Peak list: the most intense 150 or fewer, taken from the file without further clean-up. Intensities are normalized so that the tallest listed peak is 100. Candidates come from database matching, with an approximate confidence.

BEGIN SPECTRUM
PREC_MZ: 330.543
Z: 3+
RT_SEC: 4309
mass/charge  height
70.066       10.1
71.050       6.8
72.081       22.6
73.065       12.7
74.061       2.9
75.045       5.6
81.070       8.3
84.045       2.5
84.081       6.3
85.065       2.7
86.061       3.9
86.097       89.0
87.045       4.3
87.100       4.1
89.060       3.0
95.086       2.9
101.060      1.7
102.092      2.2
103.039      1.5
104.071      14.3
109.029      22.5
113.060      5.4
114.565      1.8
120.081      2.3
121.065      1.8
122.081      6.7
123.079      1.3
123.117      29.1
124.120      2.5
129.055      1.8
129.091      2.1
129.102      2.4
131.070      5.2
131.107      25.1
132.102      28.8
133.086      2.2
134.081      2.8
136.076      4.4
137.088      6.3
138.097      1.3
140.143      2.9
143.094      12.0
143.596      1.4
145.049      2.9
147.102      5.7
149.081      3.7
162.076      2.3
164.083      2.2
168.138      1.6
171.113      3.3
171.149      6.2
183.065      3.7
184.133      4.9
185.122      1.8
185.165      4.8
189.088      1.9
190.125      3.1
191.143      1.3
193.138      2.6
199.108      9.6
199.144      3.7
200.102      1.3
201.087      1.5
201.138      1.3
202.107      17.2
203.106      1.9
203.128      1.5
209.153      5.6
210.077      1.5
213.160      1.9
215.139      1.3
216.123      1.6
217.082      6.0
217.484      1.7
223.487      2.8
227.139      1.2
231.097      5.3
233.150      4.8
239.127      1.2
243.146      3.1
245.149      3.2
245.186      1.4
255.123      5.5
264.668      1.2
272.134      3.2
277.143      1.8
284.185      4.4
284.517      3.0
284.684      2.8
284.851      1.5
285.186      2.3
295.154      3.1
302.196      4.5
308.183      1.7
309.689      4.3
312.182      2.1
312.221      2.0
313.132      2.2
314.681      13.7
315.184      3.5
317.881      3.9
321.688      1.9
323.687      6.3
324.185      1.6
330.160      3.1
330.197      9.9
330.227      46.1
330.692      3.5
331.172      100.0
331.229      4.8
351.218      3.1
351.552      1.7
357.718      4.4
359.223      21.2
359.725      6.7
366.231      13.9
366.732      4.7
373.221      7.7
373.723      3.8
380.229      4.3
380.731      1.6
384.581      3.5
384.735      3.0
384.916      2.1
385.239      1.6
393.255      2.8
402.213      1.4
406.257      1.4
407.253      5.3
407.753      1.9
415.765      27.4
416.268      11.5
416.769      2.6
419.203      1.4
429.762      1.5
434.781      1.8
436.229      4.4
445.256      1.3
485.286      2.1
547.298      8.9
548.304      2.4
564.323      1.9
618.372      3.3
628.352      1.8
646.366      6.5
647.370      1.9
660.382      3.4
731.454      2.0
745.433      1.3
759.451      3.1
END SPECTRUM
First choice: RDFKVVLL
Match confidence: 0.85
Modified residues: none
Molecular formula: C47H80N12O11
Calculated mass: 988.6070 Da
Share of listed intensity explained: 24%
Cleavages seen: 6 of 7
Organism: Homo sapiens
Neutral mass: 988.607 Da
Fragment matches: imm L/I = 86.097 | y1 = 132.102 | imm V = 72.081 | b5-H2O++ = 314.681 | b4 = 547.298 | b6++ = 373.221 | b5 = 646.366 | b5++ = 323.687 | imm K-NH3 = 84.081 | imm L/I M+1 = 87.100 | b6++ M+1 = 373.723 | b5-H2O++ M+1 = 315.184 | a5 = 618.372 | b2 = 272.134 | b4 M+1 = 548.304 | imm F = 120.081 | b5 M+1 = 647.370 | b5-H2O = 628.352 | b7++ = 429.762 | b3 = 419.203 | y2 = 245.186 | y5+++ = 191.143 | b6 = 745.433

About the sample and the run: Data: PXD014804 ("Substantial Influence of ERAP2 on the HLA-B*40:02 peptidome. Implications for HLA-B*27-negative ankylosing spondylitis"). The biological source of the sample is Homo sapiens. Sample conditions: strain: HMy2.C1R transfected with HLA-B*40:02; material: B lymphoblastoid cells; extract: HLA class I-bound peptides (W6/32 immunoaffinity, acid elution). No digest: the peptides were measured without adding a protease. How were the spectra acquired? On Q Exactive, using HCD.